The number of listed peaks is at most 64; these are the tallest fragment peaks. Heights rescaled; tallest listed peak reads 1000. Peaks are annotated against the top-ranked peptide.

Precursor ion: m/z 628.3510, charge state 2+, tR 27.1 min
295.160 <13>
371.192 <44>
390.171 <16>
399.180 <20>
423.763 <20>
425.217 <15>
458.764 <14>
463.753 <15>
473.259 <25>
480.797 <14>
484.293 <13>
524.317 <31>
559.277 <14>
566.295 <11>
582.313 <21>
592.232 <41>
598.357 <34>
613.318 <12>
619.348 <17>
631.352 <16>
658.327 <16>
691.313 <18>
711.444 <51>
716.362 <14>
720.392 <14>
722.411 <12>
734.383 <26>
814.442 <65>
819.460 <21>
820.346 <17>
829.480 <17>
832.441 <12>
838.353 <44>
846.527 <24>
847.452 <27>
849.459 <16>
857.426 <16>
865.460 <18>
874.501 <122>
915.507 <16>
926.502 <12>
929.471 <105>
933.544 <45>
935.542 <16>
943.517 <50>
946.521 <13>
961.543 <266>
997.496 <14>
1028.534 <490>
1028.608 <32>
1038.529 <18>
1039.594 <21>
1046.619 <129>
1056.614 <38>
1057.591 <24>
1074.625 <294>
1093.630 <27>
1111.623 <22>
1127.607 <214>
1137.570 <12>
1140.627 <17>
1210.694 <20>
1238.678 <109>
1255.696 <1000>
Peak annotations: {"295.160": "y2", "658.327": "y5", "814.442": "y6", "929.471": "y7", "1028.534": "y8", "1127.607": "y9", "598.357": "b5", "711.444": "b6", "874.501": "b7", "961.543": "b8", "1074.625": "b9", "943.517": "b8-H2O", "1056.614": "b9-H2O", "1057.591": "b9-NH3", "933.544": "a8", "1046.619": "a9", "619.348": "precursor-H2O^2", "1255.696": "precursor"}
Peptide matches:
  KVVDRIYSLY (very strong)
Modified residues: none
Theoretical neutral mass: 1254.6972 Da
Explained intensity: 75%
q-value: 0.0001
Protein match: Abnormal spindle-like microcephaly-associated protein (ASPM, Q8IZT6)
Protein's organism: Homo sapiens
Observed mass: 1254.687 Da

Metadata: The sample was sourced from Homo sapiens. Sample conditions: material: pleural effusion cells; clinical group: epithelioid malignant pleural mesothelioma; extract: HLA class I peptides (W6/32 immunoprecipitation). The spectra come from peptides that were not subjected to protease digestion. Instrument of acquisition: Bruker Daltonics timsTOF series.